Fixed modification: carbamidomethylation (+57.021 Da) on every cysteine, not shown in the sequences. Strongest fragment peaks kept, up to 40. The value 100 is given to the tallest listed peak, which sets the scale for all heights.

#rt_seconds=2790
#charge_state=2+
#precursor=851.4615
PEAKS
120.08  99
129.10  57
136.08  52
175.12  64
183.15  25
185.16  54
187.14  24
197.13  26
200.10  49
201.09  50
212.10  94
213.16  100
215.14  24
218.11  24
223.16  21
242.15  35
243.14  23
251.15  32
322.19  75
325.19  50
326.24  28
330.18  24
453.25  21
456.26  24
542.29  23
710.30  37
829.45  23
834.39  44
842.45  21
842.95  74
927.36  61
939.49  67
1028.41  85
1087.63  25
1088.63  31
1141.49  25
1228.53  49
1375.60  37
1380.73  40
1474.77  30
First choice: RAPTAYFIFLAEFR 60%
Peak assignments:
| m/z | ion |
|---|---|
| 175.12 | y1+ |
| 322.19 | y2+ |
| 1474.77 | y12+ |
| 1380.73 | b12+ |
| 842.45 | precursor-H2O++ |
| 842.95 | precursor-NH3++ |
| 120.08 | Imm-F |
| 136.08 | Imm-Y |

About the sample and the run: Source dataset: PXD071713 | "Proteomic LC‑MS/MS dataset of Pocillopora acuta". Taxonomy: Pocillopora acuta. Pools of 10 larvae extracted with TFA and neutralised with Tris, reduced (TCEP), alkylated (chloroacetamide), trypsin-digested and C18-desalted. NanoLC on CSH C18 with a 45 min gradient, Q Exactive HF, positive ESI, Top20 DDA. Sample details: material: whole larvae (pool of 10); time: planula larva. Digest: trypsin. These are HCD spectra acquired on Q Exactive HF.